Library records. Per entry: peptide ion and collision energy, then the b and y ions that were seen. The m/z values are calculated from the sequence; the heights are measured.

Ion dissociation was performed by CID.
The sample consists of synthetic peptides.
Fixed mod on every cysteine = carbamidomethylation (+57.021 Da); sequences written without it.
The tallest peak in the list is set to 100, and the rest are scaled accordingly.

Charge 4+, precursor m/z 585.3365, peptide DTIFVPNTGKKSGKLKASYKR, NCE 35
<peaks>
mz=175.119 I=1 label=y1
mz=185.108 I=1 label=y4^3+
mz=208.787 I=1 label=y5^3+
mz=217.082 I=2 label=b2
mz=277.158 I=1 label=y4^2+
mz=289.180 I=1 label=y7^3+
mz=303.214 I=1 label=y2
mz=330.166 I=2 label=b3
mz=331.878 I=1 label=y8^3+
mz=350.885 I=1 label=y9^3+
mz=376.724 I=1 label=y6^2+
mz=379.896 I=1 label=y10^3+
mz=401.224 I=1 label=b11^3+
mz=422.594 I=1 label=y11^3+
mz=430.235 I=1 label=b12^3+
mz=433.266 I=1 label=y7^2+
mz=449.242 I=1 label=b13^3+
mz=465.293 I=1 label=y12^3+
mz=466.277 I=1 label=y3
mz=477.234 I=2 label=b4
mz=484.300 I=1 label=y13^3+
mz=497.314 I=1 label=y8^2+
mz=517.982 I=1 label=y14^3+
mz=525.825 I=1 label=y9^2+
mz=537.285 I=1 label=b10^2+
mz=553.309 I=3 label=y4
mz=569.341 I=5 label=y10^2+
mz=572.333 I=2 label=b16^3+
mz=576.303 I=10 label=b5
mz=588.348 I=2 label=y16^3+
mz=596.012 I=1 label=b17^3+
mz=601.332 I=1 label=b11^2+
mz=621.371 I=29 label=y17^3+
mz=624.346 I=3 label=y5
mz=633.388 I=1 label=y11^2+
mz=644.848 I=1 label=b12^2+
mz=670.393 I=100 label=y18^3+
mz=673.356 I=1 label=b6
mz=673.359 I=1 label=b13^2+
mz=679.377 I=1 label=b19^3+
mz=697.436 I=1 label=y12^2+
mz=708.088 I=11 label=y19^3+
mz=722.076 I=2 label=b20^3+
mz=725.946 I=1 label=y13^2+
mz=737.407 I=1 label=b14^2+
mz=741.771 I=1 label=y20^3+
mz=752.441 I=1 label=y6
mz=776.470 I=2 label=y14^2+
mz=787.398 I=1 label=b7
mz=793.949 I=1 label=b15^2+
mz=865.525 I=1 label=y7
mz=882.018 I=2 label=y16^2+
mz=888.446 I=1 label=b8
mz=893.515 I=1 label=b17^2+
mz=931.552 I=1 label=y17^2+
mz=993.620 I=1 label=y8
mz=1050.642 I=1 label=y9
mz=1061.628 I=1 label=y19^2+
mz=1137.674 I=1 label=y10
mz=1345.711 I=1 label=b13
</peaks>

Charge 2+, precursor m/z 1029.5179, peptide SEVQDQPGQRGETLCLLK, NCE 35
<peaks>
mz=316.150 I=2 label=b3
mz=373.281 I=3 label=y3
mz=444.209 I=2 label=b4
mz=533.312 I=12 label=y4
mz=545.308 I=1 label=y9^2+
mz=559.236 I=7 label=b5
mz=563.268 I=1 label=b10^2+
mz=609.337 I=2 label=y10^2+
mz=637.848 I=4 label=y11^2+
mz=646.396 I=5 label=y5
mz=656.300 I=2 label=b12^2+
mz=686.374 I=9 label=y12^2+
mz=687.294 I=6 label=b6
mz=706.824 I=3 label=b13^2+
mz=747.443 I=13 label=y6
mz=750.404 I=100 label=y13^2+
mz=763.366 I=4 label=b14^2+
mz=784.347 I=3 label=b7
mz=807.917 I=4 label=y14^2+
mz=841.369 I=2 label=b8
mz=843.381 I=11 label=b15^2+
mz=871.946 I=6 label=y15^2+
mz=876.486 I=1 label=y7
mz=899.923 I=9 label=b16^2+
mz=921.481 I=48 label=y16^2+
mz=933.507 I=11 label=y8
mz=956.465 I=17 label=b17^2+
mz=969.427 I=6 label=b9
mz=1089.609 I=7 label=y9
mz=1125.528 I=10 label=b10
mz=1182.550 I=2 label=b11
mz=1217.667 I=2 label=y10
mz=1274.688 I=3 label=y11
mz=1311.592 I=17 label=b12
mz=1371.741 I=45 label=y12
mz=1412.640 I=7 label=b13
mz=1499.800 I=8 label=y13
mz=1525.724 I=18 label=b14
mz=1614.827 I=4 label=y14
mz=1685.755 I=7 label=b15
mz=1742.885 I=1 label=y15
mz=1798.839 I=9 label=b16
mz=1841.954 I=1 label=y16
mz=1911.923 I=6 label=b17
</peaks>

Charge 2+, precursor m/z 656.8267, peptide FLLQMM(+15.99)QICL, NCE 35
<peaks>
mz=261.160 I=8 label=b2
mz=292.133 I=58 label=y2
mz=374.244 I=10 label=b3
mz=405.217 I=14 label=y3
mz=502.302 I=19 label=b4
mz=533.275 I=24 label=y4
mz=633.343 I=33 label=b5
mz=680.311 I=32 label=y5
mz=780.378 I=27 label=b6
mz=811.351 I=22 label=y6
mz=908.437 I=18 label=b7
mz=939.410 I=20 label=y7
mz=1021.521 I=100 label=b8
mz=1052.494 I=1 label=y8
mz=1165.578 I=1 label=y9
mz=1181.552 I=4 label=b9
</peaks>

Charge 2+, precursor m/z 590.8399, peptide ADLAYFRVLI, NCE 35
<peaks>
mz=187.071 I=1 label=b2
mz=245.186 I=6 label=y2
mz=300.155 I=8 label=b3
mz=344.254 I=2 label=y3
mz=371.193 I=9 label=b4
mz=405.747 I=1 label=y6^2+
mz=419.216 I=2 label=b7^2+
mz=441.266 I=1 label=y7^2+
mz=468.751 I=15 label=b8^2+
mz=497.808 I=10 label=y8^2+
mz=500.355 I=9 label=y4
mz=525.293 I=100 label=b9^2+
mz=534.256 I=18 label=b5
mz=555.321 I=1 label=y9^2+
mz=647.424 I=32 label=y5
mz=681.324 I=5 label=b6
mz=810.487 I=34 label=y6
mz=837.425 I=8 label=b7
mz=881.524 I=13 label=y7
mz=936.494 I=32 label=b8
mz=994.608 I=2 label=y8
mz=1049.578 I=19 label=b9
mz=1109.635 I=1 label=y9
</peaks>

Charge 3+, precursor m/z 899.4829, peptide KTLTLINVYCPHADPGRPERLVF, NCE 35
<peaks>
mz=265.155 I=1 label=y2
mz=279.186 I=1 label=b5^2+
mz=332.195 I=1 label=y5^2+
mz=343.234 I=1 label=b3
mz=378.239 I=1 label=y3
mz=442.284 I=1 label=b8^2+
mz=444.282 I=1 label=b4
mz=487.283 I=1 label=y8^2+
mz=534.340 I=3 label=y4
mz=535.809 I=79 label=y9^2+
mz=557.366 I=4 label=b5
mz=593.322 I=2 label=y10^2+
mz=628.841 I=2 label=y11^2+
mz=652.358 I=3 label=b11^2+
mz=663.382 I=1 label=y5
mz=670.450 I=7 label=b6
mz=697.370 I=1 label=y12^2+
mz=745.897 I=10 label=y13^2+
mz=756.406 I=1 label=b13^2+
mz=760.435 I=8 label=y6
mz=784.493 I=3 label=b7
mz=813.919 I=3 label=b14^2+
mz=825.912 I=11 label=y14^2+
mz=883.561 I=5 label=b8
mz=907.444 I=9 label=y15^2+
mz=916.536 I=1 label=y7
mz=956.978 I=6 label=y16^2+
mz=969.007 I=2 label=b17^2+
mz=973.558 I=2 label=y8
mz=1013.999 I=39 label=y17^2+
mz=1017.533 I=1 label=b18^2+
mz=1046.625 I=7 label=b9
mz=1070.542 I=100 label=y18^2+
mz=1070.611 I=100 label=y9
mz=1127.083 I=15 label=y19^2+
mz=1160.105 I=1 label=b20^2+
mz=1177.607 I=18 label=y20^2+
mz=1185.637 I=2 label=y10
mz=1206.655 I=2 label=b10
mz=1216.647 I=1 label=b21^2+
mz=1234.149 I=18 label=y21^2+
mz=1256.675 I=1 label=y11
mz=1266.181 I=1 label=b22^2+
mz=1284.673 I=26 label=y22^2+
mz=1303.708 I=1 label=b11
mz=1393.734 I=1 label=y12
mz=1440.767 I=1 label=b12
mz=1490.786 I=1 label=y13
mz=1511.804 I=1 label=b13
mz=1626.831 I=19 label=b14
mz=1650.817 I=1 label=y14
mz=1780.905 I=1 label=b16
mz=1813.880 I=1 label=y15
</peaks>

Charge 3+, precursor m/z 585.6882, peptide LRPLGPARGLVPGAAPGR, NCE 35
<peaks>
mz=175.119 I=1 label=y1
mz=184.126 I=1 label=b3^2+
mz=232.140 I=1 label=y2
mz=236.137 I=1 label=y5^2+
mz=269.179 I=1 label=b5^2+
mz=270.192 I=6 label=b2
mz=313.174 I=4 label=y7^2+
mz=317.705 I=1 label=b6^2+
mz=329.193 I=3 label=y3
mz=353.224 I=1 label=b7^2+
mz=367.245 I=1 label=b3
mz=400.230 I=2 label=y4
mz=419.251 I=1 label=y9^2+
mz=431.275 I=6 label=b8^2+
mz=459.785 I=1 label=b9^2+
mz=471.267 I=2 label=y5
mz=480.329 I=1 label=b4
mz=516.327 I=1 label=b10^2+
mz=528.289 I=5 label=y6
mz=537.351 I=4 label=b5
mz=561.331 I=2 label=y12^2+
mz=609.857 I=2 label=y13^2+
mz=614.388 I=1 label=b12^2+
mz=625.342 I=15 label=y7
mz=634.404 I=1 label=b6
mz=638.368 I=5 label=y14^2+
mz=642.899 I=3 label=b13^2+
mz=678.417 I=5 label=b14^2+
mz=694.910 I=4 label=y15^2+
mz=705.441 I=1 label=b7
mz=713.936 I=13 label=b15^2+
mz=724.410 I=2 label=y8
mz=743.436 I=100 label=y16^2+
mz=762.462 I=2 label=b16^2+
mz=790.973 I=8 label=b17^2+
mz=821.487 I=1 label=y17^2+
mz=837.494 I=1 label=y9
mz=861.542 I=2 label=b8
mz=894.516 I=4 label=y10
mz=918.563 I=1 label=b9
mz=1031.647 I=1 label=b10
mz=1050.617 I=1 label=y11
mz=1121.654 I=1 label=y12
mz=1130.716 I=1 label=b11
mz=1227.768 I=1 label=b12
mz=1426.864 I=1 label=b15
mz=1523.917 I=1 label=b16
</peaks>

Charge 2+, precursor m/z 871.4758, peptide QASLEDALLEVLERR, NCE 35
<peaks>
mz=287.135 I=1 label=b3
mz=331.220 I=17 label=y2
mz=400.219 I=2 label=b4
mz=457.775 I=1 label=y7^2+
mz=460.263 I=1 label=y3
mz=514.317 I=2 label=y8^2+
mz=529.262 I=2 label=b5
mz=549.835 I=100 label=y9^2+
mz=573.347 I=2 label=y4
mz=607.349 I=20 label=y10^2+
mz=644.289 I=7 label=b6
mz=672.415 I=15 label=y5
mz=715.326 I=4 label=b7
mz=728.412 I=11 label=y12^2+
mz=771.928 I=24 label=y13^2+
mz=784.420 I=17 label=b14^2+
mz=801.458 I=4 label=y6
mz=807.446 I=6 label=y14^2+
mz=828.410 I=6 label=b8
mz=914.542 I=4 label=y7
mz=941.494 I=3 label=b9
mz=1027.626 I=3 label=y8
mz=1070.536 I=3 label=b10
mz=1098.663 I=29 label=y9
mz=1169.605 I=3 label=b11
mz=1213.690 I=4 label=y10
mz=1282.689 I=3 label=b12
mz=1342.733 I=1 label=y11
mz=1411.731 I=5 label=b13
mz=1455.817 I=1 label=y12
mz=1542.849 I=1 label=y13
mz=1567.833 I=8 label=b14
</peaks>

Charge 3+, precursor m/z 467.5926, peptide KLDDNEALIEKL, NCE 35
<peaks>
mz=132.102 I=1 label=y1
mz=195.123 I=1 label=y3^2+
mz=236.624 I=1 label=b4^2+
mz=242.186 I=3 label=b2
mz=251.665 I=15 label=y4^2+
mz=260.197 I=4 label=y2
mz=293.645 I=1 label=b5^2+
mz=308.207 I=26 label=y5^2+
mz=343.726 I=12 label=y6^2+
mz=357.213 I=1 label=b3
mz=358.167 I=13 label=b6^2+
mz=389.239 I=34 label=y3
mz=393.685 I=53 label=b7^2+
mz=408.247 I=1 label=y7^2+
mz=450.227 I=62 label=b8^2+
mz=472.240 I=1 label=b4
mz=502.324 I=100 label=y4
mz=506.769 I=34 label=b9^2+
mz=522.782 I=1 label=y9^2+
mz=571.290 I=4 label=b10^2+
mz=580.296 I=2 label=y10^2+
mz=586.283 I=2 label=b5
mz=615.408 I=52 label=y5
mz=635.338 I=49 label=b11^2+
mz=636.838 I=4 label=y11^2+
mz=686.445 I=7 label=y6
mz=715.326 I=28 label=b6
mz=786.363 I=44 label=b7
mz=815.487 I=1 label=y7
mz=899.447 I=17 label=b8
mz=1012.531 I=3 label=b9
mz=1141.573 I=5 label=b10
</peaks>

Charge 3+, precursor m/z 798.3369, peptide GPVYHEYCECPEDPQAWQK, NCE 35
<peaks>
mz=231.129 I=1 label=y3^2+
mz=254.150 I=1 label=b3
mz=275.171 I=7 label=y2
mz=342.161 I=10 label=b6^2+
mz=379.203 I=4 label=y6^2+
mz=417.213 I=1 label=b4
mz=436.717 I=1 label=y7^2+
mz=461.251 I=16 label=y3
mz=501.238 I=1 label=y8^2+
mz=503.708 I=2 label=b8^2+
mz=532.288 I=11 label=y4
mz=549.764 I=100 label=y9^2+
mz=554.272 I=6 label=b5
mz=568.229 I=9 label=b9^2+
mz=629.780 I=35 label=y10^2+
mz=648.245 I=76 label=b10^2+
mz=660.346 I=2 label=y5
mz=683.315 I=4 label=b6
mz=694.301 I=3 label=y11^2+
mz=696.771 I=8 label=b11^2+
mz=757.399 I=59 label=y6
mz=761.292 I=34 label=b12^2+
mz=774.316 I=9 label=y12^2+
mz=818.806 I=44 label=b13^2+
mz=846.378 I=12 label=b7
mz=855.848 I=2 label=y13^2+
mz=867.332 I=2 label=b14^2+
mz=872.426 I=32 label=y7
mz=920.369 I=2 label=y14^2+
mz=931.361 I=17 label=b15^2+
mz=966.880 I=45 label=b16^2+
mz=988.899 I=2 label=y15^2+
mz=1001.469 I=10 label=y8
mz=1006.409 I=12 label=b8
mz=1070.430 I=5 label=y16^2+
mz=1098.521 I=88 label=y9
mz=1119.965 I=2 label=y17^2+
mz=1123.949 I=35 label=b18^2+
mz=1135.451 I=23 label=b9
mz=1168.491 I=1 label=y18^2+
mz=1258.552 I=5 label=y10
mz=1295.482 I=42 label=b10
mz=1387.595 I=1 label=y11
mz=1392.535 I=1 label=b11
mz=1521.577 I=1 label=b12
mz=1547.625 I=1 label=y12
mz=1636.604 I=3 label=b13
mz=1733.657 I=1 label=b14
</peaks>

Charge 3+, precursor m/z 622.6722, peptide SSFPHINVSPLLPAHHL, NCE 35
<peaks>
mz=239.132 I=1 label=y4^2+
mz=269.161 I=3 label=y2
mz=278.629 I=2 label=b5^2+
mz=287.658 I=12 label=y5^2+
mz=322.140 I=1 label=b3
mz=344.200 I=3 label=y6^2+
mz=400.742 I=1 label=y7^2+
mz=406.220 I=2 label=y3
mz=419.193 I=1 label=b4
mz=441.727 I=2 label=b8^2+
mz=449.269 I=42 label=y8^2+
mz=477.257 I=5 label=y4
mz=485.243 I=7 label=b9^2+
mz=492.785 I=7 label=y9^2+
mz=533.769 I=8 label=b10^2+
mz=542.319 I=3 label=y10^2+
mz=556.251 I=6 label=b5
mz=574.310 I=100 label=y5
mz=590.311 I=27 label=b11^2+
mz=599.341 I=1 label=y11^2+
mz=646.854 I=34 label=b12^2+
mz=655.883 I=1 label=y12^2+
mz=669.336 I=1 label=b6
mz=687.394 I=14 label=y6
mz=695.380 I=1 label=b13^2+
mz=724.412 I=1 label=y13^2+
mz=772.938 I=21 label=y14^2+
mz=783.378 I=1 label=b7
mz=799.428 I=1 label=b15^2+
mz=800.478 I=7 label=y7
mz=846.473 I=7 label=y15^2+
mz=867.957 I=2 label=b16^2+
mz=882.447 I=9 label=b8
mz=889.989 I=1 label=y16^2+
mz=897.531 I=23 label=y8
mz=969.479 I=24 label=b9
mz=984.562 I=2 label=y9
mz=1066.532 I=1 label=b10
mz=1083.631 I=1 label=y10
mz=1179.616 I=9 label=b11
mz=1197.674 I=1 label=y11
mz=1292.700 I=4 label=b12
mz=1460.790 I=1 label=b14
</peaks>

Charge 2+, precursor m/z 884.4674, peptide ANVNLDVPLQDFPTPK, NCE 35
<peaks>
mz=285.156 I=1 label=b3
mz=345.213 I=1 label=y3
mz=399.199 I=1 label=b4
mz=442.266 I=5 label=y4
mz=473.256 I=1 label=y8^2+
mz=512.283 I=7 label=b5
mz=521.782 I=1 label=y9^2+
mz=571.316 I=1 label=y10^2+
mz=589.334 I=4 label=y5
mz=627.310 I=5 label=b6
mz=685.372 I=1 label=y12^2+
mz=704.361 I=4 label=y6
mz=726.378 I=34 label=b7
mz=742.393 I=3 label=y13^2+
mz=791.927 I=3 label=y14^2+
mz=823.431 I=1 label=b8
mz=832.420 I=2 label=y7
mz=936.515 I=1 label=b9
mz=945.504 I=1 label=y8
mz=1042.557 I=100 label=y9
mz=1064.573 I=2 label=b10
mz=1141.625 I=15 label=y10
mz=1179.600 I=2 label=b11
mz=1256.652 I=26 label=y11
mz=1326.669 I=6 label=b12
mz=1369.736 I=5 label=y12
mz=1423.722 I=1 label=b13
mz=1483.779 I=4 label=y13
mz=1524.769 I=3 label=b14
mz=1582.848 I=1 label=y14
</peaks>

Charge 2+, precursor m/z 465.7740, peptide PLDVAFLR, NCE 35
<peaks>
mz=175.119 I=2 label=y1
mz=211.144 I=19 label=b2
mz=288.203 I=3 label=y2
mz=303.192 I=1 label=y5^2+
mz=326.171 I=25 label=b3
mz=360.706 I=1 label=y6^2+
mz=417.248 I=1 label=y7^2+
mz=425.239 I=16 label=b4
mz=435.271 I=14 label=y3
mz=496.277 I=6 label=b5
mz=506.309 I=36 label=y4
mz=605.377 I=21 label=y5
mz=643.345 I=2 label=b6
mz=720.404 I=100 label=y6
mz=756.429 I=1 label=b7
mz=833.488 I=13 label=y7
</peaks>

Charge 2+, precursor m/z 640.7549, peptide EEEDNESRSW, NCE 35
<peaks>
mz=205.097 I=20 label=y1
mz=259.092 I=5 label=b2
mz=292.129 I=67 label=y2
mz=388.135 I=3 label=b3
mz=389.678 I=1 label=y6^2+
mz=447.191 I=2 label=y7^2+
mz=448.230 I=34 label=y3
mz=495.194 I=2 label=b8^2+
mz=503.162 I=13 label=b4
mz=511.712 I=14 label=y8^2+
mz=535.262 I=100 label=y4
mz=538.710 I=9 label=b9^2+
mz=576.234 I=3 label=y9^2+
mz=617.205 I=7 label=b5
mz=664.305 I=37 label=y5
mz=746.247 I=8 label=b6
mz=778.348 I=21 label=y6
mz=833.280 I=4 label=b7
mz=893.375 I=28 label=y7
mz=989.381 I=29 label=b8
mz=1022.417 I=23 label=y8
mz=1076.413 I=19 label=b9
mz=1151.460 I=1 label=y9
</peaks>

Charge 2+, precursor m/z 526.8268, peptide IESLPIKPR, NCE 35
<peaks>
mz=175.119 I=3 label=y1
mz=243.134 I=15 label=b2
mz=257.179 I=1 label=y4^2+
mz=272.172 I=8 label=y2
mz=305.705 I=19 label=y5^2+
mz=330.166 I=18 label=b3
mz=362.247 I=5 label=y6^2+
mz=391.245 I=1 label=b7^2+
mz=400.267 I=6 label=y3
mz=405.763 I=33 label=y7^2+
mz=439.771 I=1 label=b8^2+
mz=443.250 I=3 label=b4
mz=470.285 I=12 label=y8^2+
mz=513.351 I=4 label=y4
mz=540.303 I=1 label=b5
mz=610.404 I=100 label=y5
mz=653.387 I=1 label=b6
mz=723.488 I=5 label=y6
mz=781.482 I=1 label=b7
mz=810.520 I=32 label=y7
mz=878.535 I=1 label=b8
mz=939.562 I=2 label=y8
</peaks>